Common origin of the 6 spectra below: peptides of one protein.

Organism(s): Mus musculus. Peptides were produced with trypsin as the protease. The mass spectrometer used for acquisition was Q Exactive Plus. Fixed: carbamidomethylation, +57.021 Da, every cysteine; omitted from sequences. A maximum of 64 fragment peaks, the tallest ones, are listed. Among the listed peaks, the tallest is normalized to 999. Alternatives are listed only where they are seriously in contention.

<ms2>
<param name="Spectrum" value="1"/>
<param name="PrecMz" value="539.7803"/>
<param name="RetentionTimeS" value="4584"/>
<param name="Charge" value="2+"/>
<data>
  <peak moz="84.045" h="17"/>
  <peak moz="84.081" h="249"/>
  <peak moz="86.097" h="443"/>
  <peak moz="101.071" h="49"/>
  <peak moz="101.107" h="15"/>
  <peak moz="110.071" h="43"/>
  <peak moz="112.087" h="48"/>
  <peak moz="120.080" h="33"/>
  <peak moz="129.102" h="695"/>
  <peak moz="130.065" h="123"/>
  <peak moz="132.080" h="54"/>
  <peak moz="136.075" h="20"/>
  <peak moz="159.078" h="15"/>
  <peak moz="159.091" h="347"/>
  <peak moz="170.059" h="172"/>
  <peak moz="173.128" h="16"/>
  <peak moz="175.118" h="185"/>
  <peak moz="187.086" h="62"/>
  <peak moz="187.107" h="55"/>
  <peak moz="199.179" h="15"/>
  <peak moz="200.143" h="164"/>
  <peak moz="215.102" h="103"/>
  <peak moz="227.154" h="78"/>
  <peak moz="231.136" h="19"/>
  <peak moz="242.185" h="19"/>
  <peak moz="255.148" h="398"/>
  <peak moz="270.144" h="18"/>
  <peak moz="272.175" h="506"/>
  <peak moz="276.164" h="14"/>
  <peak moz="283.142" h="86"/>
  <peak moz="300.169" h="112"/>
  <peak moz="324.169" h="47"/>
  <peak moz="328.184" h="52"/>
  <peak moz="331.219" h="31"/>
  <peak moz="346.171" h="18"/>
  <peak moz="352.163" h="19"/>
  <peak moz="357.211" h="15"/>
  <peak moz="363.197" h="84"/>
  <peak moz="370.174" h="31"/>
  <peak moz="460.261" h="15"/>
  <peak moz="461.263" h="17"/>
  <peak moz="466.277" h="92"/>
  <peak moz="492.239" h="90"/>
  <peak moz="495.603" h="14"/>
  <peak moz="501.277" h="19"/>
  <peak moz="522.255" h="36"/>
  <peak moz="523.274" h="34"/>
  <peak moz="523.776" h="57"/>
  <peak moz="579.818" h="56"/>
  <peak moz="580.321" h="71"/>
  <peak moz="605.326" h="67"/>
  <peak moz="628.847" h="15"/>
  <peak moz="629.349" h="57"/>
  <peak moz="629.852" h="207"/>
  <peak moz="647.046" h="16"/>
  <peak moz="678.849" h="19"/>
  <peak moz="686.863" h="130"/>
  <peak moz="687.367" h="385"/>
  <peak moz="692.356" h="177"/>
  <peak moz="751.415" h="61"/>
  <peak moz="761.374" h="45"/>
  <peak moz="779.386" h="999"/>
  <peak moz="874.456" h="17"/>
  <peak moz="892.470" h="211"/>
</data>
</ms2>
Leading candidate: WLSSLESTR (prob. 99%)
Peak identities: 84.045 is imm E-H2O, 86.097 is imm L/I, 112.087 is imm R-NH3, 159.091 is imm W, 175.118 is y1+, 272.175 is a2+, 276.164 is y2+, 300.169 is b2+, 346.171 is y3-NH3+, 363.197 is y3+, 492.239 is y4+, 605.326 is y5+, 692.356 is y6+, 761.374 is y7-H2O+, 779.386 is y7+, 874.456 is y8-H2O+, 892.470 is y8+

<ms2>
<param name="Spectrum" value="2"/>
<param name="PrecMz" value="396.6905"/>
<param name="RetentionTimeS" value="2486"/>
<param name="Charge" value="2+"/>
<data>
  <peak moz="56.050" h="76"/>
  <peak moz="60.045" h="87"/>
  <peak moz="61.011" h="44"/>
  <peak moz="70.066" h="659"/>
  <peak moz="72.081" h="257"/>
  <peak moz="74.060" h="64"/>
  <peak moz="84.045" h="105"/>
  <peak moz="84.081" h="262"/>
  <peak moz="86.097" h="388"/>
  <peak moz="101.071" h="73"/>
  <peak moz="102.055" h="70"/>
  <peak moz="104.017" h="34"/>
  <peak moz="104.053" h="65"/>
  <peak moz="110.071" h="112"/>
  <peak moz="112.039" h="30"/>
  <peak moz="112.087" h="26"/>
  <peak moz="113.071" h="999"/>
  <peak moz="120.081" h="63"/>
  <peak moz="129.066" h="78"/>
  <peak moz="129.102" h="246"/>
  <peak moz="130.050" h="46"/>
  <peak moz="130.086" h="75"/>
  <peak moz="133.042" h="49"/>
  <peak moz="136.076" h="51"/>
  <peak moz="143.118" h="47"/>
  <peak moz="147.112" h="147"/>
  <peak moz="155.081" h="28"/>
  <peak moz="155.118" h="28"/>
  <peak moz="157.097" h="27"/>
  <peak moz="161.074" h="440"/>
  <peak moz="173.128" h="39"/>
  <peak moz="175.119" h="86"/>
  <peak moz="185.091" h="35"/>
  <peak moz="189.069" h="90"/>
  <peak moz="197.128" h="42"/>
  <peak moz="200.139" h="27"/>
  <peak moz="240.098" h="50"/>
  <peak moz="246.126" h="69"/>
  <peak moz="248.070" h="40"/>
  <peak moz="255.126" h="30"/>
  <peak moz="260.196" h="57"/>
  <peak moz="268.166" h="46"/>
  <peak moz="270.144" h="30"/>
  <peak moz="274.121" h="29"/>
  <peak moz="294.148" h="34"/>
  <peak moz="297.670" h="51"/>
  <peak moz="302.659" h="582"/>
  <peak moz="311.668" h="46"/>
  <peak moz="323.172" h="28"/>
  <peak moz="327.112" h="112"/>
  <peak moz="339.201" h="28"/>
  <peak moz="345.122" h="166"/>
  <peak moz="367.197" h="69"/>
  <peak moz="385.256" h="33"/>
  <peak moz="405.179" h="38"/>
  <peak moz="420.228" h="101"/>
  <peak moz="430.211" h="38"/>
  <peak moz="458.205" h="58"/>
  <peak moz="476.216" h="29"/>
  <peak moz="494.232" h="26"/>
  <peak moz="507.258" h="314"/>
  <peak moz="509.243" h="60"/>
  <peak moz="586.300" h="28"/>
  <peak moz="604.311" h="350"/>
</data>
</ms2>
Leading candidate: GMPSCLK (prob. 98%)
Peak identities: 60.045 is imm S, 70.066 is imm P, 84.081 is imm K-NH3, 86.097 is imm L/I, 104.053 is imm M, 129.102 is y1-H2O+, 130.086 is y1-NH3+, 133.042 is imm C(cam), 147.112 is y1+, 157.097 is PS-CO internal, 161.074 is a2+, 185.091 is PS internal, 189.069 is b2+, 246.126 is CL-CO internal, 248.070 is SC internal, 260.196 is y2+, 274.121 is CL internal, 294.148 is y5-NH3++, 302.659 is y5++, 327.112 is PSC-H2O internal, 345.122 is PSC internal, 420.228 is y3+, 458.205 is PSCL internal, 507.258 is y4+, 586.300 is y5-H2O+, 604.311 is y5+

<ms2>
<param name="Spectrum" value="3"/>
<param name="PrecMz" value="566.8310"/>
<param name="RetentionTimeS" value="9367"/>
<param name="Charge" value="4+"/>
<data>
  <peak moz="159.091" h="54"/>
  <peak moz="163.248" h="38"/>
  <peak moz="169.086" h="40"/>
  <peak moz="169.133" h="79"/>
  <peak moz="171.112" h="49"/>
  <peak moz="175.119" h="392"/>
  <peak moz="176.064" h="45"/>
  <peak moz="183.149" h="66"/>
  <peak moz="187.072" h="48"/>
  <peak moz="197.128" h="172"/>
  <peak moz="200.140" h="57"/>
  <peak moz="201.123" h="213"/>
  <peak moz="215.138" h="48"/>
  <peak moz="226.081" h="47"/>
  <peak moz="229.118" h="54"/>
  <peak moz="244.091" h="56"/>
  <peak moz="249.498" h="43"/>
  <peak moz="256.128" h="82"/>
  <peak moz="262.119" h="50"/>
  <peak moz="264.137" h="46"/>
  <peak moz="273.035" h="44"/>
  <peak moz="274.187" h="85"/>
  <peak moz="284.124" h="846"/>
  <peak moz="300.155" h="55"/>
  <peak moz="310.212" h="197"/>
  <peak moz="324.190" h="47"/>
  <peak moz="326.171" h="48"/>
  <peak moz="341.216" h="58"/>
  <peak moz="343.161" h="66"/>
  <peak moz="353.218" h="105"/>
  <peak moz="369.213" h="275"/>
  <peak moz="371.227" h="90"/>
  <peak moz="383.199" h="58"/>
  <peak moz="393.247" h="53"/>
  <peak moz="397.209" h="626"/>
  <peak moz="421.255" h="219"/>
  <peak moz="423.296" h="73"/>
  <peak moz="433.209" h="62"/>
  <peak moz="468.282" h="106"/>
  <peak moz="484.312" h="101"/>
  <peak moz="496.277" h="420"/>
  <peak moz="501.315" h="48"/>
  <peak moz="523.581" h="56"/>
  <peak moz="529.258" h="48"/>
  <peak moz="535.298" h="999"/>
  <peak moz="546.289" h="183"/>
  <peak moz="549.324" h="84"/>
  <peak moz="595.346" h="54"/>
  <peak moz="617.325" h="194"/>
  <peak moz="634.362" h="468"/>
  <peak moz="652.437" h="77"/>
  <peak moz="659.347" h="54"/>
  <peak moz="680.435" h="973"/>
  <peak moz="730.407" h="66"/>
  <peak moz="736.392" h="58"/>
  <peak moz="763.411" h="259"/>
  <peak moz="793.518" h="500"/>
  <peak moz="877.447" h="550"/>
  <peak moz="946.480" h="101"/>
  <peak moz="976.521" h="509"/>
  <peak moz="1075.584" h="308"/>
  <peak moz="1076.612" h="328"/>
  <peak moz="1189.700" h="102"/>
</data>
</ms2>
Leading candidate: KLEPVLLPGEIVVNEVNFVR (prob. 99%)
Peak identities: 169.133 is PV-CO internal, 175.119 is y1+, 187.072 is GE internal, 197.128 is PV internal, 201.123 is EV-CO internal, 226.081 is NE-H2O internal, 229.118 is EV internal, 244.091 is NE internal, 262.119 is NF internal, 274.187 is y2+, 284.124 is PGE internal, 300.155 is GEI internal, 310.212 is PVL internal, 326.171 is EPV internal, 343.161 is VNE internal, 353.218 is b3-H2O+, 371.227 is b3+, 397.209 is LPGE internal, 421.255 is y3+, 423.296 is PVLL internal, 468.282 is b4+, 496.277 is PGEIV internal, 535.298 is y4+, 595.346 is PGEIVV internal, 634.362 is y5+, 652.437 is a6+, 680.435 is b6+, 736.392 is y13++, 763.411 is y6+, 793.518 is b7+, 877.447 is y7+, 976.521 is y8+, 1075.584 is y9+, 1189.700 is b11+

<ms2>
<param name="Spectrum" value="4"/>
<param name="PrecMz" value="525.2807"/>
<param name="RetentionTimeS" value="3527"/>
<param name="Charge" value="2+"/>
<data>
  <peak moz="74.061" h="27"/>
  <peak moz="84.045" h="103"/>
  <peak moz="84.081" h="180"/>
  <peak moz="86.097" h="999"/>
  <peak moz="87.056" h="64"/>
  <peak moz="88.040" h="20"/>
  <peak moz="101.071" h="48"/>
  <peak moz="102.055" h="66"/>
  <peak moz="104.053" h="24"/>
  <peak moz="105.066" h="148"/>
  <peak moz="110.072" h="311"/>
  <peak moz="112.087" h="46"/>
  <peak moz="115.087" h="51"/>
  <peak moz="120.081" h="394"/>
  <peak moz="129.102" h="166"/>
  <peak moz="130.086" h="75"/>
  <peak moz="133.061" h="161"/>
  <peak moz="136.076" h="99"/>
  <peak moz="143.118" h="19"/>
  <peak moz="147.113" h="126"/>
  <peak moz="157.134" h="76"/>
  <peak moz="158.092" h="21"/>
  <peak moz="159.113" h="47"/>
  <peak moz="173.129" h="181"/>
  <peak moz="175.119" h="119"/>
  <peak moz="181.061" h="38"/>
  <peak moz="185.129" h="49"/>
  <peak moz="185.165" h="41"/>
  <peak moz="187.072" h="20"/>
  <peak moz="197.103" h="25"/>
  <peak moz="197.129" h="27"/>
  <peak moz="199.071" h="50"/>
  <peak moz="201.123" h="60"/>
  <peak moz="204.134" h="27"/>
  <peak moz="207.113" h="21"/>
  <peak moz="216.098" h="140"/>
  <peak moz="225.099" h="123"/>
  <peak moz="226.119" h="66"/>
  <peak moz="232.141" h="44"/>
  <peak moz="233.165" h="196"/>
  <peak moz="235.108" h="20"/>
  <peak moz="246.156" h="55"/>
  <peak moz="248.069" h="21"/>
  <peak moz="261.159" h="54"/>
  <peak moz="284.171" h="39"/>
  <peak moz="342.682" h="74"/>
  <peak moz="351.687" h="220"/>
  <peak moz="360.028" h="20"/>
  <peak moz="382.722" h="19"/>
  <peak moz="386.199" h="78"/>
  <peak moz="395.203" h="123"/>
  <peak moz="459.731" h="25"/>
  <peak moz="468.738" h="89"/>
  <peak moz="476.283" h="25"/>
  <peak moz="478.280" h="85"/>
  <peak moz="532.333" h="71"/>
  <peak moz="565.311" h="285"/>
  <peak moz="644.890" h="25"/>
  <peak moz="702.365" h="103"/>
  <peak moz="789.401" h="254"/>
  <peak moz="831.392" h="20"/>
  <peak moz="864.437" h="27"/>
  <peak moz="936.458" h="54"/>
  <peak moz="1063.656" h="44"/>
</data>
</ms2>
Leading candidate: IFSHSFVGR (prob. 99%)
Peak identities: 86.097 is imm L/I, 110.072 is imm H, 112.087 is imm R-NH3, 120.081 is imm F, 158.092 is y1-NH3+, 175.119 is y1+, 197.103 is SH-CO internal, 207.113 is FS-CO internal, 225.099 is SH internal, 232.141 is y2+, 233.165 is a2+, 235.108 is FS internal, 261.159 is b2+, 342.682 is y6-H2O++, 351.687 is y6++, 386.199 is y7-H2O++, 395.203 is y7++, 459.731 is y8-H2O++, 468.738 is y8++, 478.280 is y4+, 565.311 is y5+, 702.365 is y6+, 789.401 is y7+, 936.458 is y8+

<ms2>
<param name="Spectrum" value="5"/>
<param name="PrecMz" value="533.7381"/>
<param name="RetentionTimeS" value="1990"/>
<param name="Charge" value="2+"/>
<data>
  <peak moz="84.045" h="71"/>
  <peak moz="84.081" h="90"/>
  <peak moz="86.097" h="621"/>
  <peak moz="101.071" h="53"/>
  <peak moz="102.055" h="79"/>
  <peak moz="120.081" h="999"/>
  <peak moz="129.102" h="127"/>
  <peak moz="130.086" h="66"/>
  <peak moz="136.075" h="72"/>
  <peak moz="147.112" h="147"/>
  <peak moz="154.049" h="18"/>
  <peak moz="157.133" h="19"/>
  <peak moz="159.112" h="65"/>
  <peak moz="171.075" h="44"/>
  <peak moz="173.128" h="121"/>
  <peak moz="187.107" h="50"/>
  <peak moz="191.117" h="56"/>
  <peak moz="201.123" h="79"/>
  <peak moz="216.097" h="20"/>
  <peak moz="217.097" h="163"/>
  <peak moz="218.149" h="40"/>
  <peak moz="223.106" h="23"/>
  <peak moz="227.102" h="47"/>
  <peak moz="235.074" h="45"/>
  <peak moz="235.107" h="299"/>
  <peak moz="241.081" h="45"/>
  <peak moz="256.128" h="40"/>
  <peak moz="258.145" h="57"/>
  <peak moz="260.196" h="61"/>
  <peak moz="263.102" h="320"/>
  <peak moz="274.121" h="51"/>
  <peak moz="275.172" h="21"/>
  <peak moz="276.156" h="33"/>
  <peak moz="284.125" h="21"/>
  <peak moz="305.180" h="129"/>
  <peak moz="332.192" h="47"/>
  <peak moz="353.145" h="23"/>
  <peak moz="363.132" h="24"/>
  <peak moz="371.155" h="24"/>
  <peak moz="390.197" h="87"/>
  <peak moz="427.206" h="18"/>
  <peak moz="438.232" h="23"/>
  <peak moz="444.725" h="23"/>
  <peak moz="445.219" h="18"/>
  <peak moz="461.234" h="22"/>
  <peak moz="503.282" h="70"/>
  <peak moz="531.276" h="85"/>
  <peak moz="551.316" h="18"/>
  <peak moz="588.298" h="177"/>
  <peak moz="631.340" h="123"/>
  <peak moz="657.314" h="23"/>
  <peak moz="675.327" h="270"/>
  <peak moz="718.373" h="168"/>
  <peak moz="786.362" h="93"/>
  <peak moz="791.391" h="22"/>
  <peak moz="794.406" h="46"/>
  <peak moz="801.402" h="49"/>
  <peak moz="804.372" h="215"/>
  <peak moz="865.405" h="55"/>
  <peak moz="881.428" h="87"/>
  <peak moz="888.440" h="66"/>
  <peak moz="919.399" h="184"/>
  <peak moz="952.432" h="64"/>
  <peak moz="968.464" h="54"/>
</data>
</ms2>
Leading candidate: FDESGPESAK (prob. 99%)
Peak identities: 84.045 is imm E-H2O, 84.081 is imm K-NH3, 102.055 is imm E, 120.081 is imm F, 129.102 is y1-H2O+, 130.086 is y1-NH3+, 147.112 is y1+, 201.123 is y2-NH3+, 218.149 is y2+, 227.102 is PE internal, 235.107 is a2+, 263.102 is b2+, 284.125 is GPE internal, 305.180 is y3+, 371.155 is ESGP internal, 531.276 is y5+, 588.298 is y6+, 657.314 is y7-H2O+, 675.327 is y7+, 786.362 is y8-H2O+, 804.372 is y8+, 919.399 is y9+
Apparently also in the isolation window: VSSYVAEGGAK/2 at m/z 534.27, with 187.107 is b2+, 275.172 is y3+, 332.192 is y4+, 461.234 is y5+, 631.340 is y7+, 794.406 is y8+, 881.428 is y9+, 968.464 is y10+

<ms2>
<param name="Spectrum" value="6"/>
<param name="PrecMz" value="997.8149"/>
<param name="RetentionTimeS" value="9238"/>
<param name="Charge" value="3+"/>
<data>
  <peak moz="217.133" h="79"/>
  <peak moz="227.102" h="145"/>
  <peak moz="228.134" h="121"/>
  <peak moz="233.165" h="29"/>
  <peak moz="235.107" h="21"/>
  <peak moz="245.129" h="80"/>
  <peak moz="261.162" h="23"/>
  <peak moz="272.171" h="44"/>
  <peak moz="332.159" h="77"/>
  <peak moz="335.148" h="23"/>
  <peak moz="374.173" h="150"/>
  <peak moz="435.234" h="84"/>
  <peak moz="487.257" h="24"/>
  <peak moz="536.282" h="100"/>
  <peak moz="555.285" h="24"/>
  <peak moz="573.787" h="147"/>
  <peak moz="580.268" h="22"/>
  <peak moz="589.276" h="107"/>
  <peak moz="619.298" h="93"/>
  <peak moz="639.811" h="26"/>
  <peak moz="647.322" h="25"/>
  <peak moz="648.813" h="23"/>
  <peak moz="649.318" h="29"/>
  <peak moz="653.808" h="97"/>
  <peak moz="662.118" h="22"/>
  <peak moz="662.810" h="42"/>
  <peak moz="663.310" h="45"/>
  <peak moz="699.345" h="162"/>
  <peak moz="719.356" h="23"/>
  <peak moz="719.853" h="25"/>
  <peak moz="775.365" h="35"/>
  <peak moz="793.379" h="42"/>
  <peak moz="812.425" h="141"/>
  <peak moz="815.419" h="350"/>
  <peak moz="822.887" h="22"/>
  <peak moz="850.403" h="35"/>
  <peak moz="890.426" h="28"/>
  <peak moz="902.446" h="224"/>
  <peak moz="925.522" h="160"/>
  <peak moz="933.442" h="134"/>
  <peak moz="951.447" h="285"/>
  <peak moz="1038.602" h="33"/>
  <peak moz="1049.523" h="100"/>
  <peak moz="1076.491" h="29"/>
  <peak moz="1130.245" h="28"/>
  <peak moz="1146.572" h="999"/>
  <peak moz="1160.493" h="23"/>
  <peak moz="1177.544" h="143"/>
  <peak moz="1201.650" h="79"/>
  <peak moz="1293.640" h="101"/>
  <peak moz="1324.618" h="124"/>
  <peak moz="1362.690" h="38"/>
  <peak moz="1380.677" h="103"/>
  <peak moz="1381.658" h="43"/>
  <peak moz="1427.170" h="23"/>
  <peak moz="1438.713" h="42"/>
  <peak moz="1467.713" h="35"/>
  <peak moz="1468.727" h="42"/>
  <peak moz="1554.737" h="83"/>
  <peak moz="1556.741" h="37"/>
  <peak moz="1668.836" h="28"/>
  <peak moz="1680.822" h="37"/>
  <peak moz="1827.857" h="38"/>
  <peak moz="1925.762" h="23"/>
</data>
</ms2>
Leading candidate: ATGPHDTLGTPEFLSSSFPFSPVGNLCR (prob. 99%)
Peak identities: 217.133 is FP-CO internal, 227.102 is PE internal, 228.134 is NL internal, 235.107 is SF internal, 245.129 is FP internal, 332.159 is SFP internal, 335.148 is y2+, 374.173 is PEF internal, 487.257 is PEFL internal, 573.787 is y10++, 580.268 is b12-H2O++, 589.276 is b12++, 619.298 is y5+, 647.322 is y11++, 653.808 is b13-H2O++, 662.810 is b13++, 663.310 is b13++ M+1, 719.356 is b14++, 719.853 is b14++ M+1, 775.365 is b8-H2O+, 793.379 is b8+, 815.419 is y7+, 850.403 is b9+, 902.446 is y8+, 933.442 is b10-H2O+, 951.447 is b10+, 1049.523 is y9+, 1146.572 is y10+, 1177.544 is b12+, 1293.640 is y11+, 1324.618 is b13+, 1380.677 is y12+, 1381.658 is y25++, 1467.713 is y13+, 1468.727 is y13+ M+1, 1554.737 is y14+, 1827.857 is b18-H2O+

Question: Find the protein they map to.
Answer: Myotubularin-related protein 10 (Mtmr10, Q7TPM9).

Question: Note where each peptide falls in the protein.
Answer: KLEPVLLPGEIVVNEVNFVR (33-52), FDESGPESAK (148-157), IFSHSFVGR (267-275), WLSSLESTR (361-369), GMPSCLK (582-588), ATGPHDTLGTPEFLSSSFPFSPVGNLCR (716-743).

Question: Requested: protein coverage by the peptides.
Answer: Sequence coverage: 83/771 residues, 11%.